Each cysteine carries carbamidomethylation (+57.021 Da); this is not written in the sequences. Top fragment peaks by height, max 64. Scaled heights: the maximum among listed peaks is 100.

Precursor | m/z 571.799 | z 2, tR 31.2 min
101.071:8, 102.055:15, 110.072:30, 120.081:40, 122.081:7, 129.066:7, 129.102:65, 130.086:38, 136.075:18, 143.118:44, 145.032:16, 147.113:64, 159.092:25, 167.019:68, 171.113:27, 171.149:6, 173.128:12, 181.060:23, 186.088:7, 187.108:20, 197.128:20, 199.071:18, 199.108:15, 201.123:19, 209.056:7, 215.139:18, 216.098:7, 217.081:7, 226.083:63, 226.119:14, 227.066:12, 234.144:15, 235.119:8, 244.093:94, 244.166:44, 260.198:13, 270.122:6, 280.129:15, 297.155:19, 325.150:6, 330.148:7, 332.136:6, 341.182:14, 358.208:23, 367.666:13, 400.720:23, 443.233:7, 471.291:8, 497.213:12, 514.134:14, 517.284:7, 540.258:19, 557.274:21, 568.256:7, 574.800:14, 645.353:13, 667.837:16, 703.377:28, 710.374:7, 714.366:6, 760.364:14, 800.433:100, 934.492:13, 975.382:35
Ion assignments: y1 +K 147.113, y2 +P 244.166, y3 +N 358.208, y4 +I 471.291, y6 +TM 703.377, y7 +P 800.433, y7++ 400.720, b2 +EN 244.093, y1-H2O 129.102, y1-NH3 130.086, y3-NH3 341.182, b2-H2O 226.083, b2-NH3 227.066, b3-H2O 325.150, a1 102.055, a2 216.098, int(PTM) 330.148, int(PTMI) 443.233, int(PTMIN) 557.274
Possible sequences:
#1 ENVPTMINPK - almost certain, 99%
Mods: none | Calculated monoisotopic mass: 1141.5801 Da | Share of listed intensity explained: 46% | Bonds covered: 7 of 9 | Source protein: Mechanosensitive cation channel TMEM63B (TMEM63B, Q5T3F8) | Protein's organism: Homo sapiens | Precursor neutral mass: 1141.583 Da | Residues whose order the peaks leave open: E1-N2, T5-M6

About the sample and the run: The biological source of the sample is Homo sapiens. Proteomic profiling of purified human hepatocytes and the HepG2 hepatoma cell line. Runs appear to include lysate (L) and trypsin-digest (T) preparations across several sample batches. Experimental condition: method: Q Exactive, LC-MS/MS. Peptides were produced with trypsin as the protease. Fragmentation mode: HCD.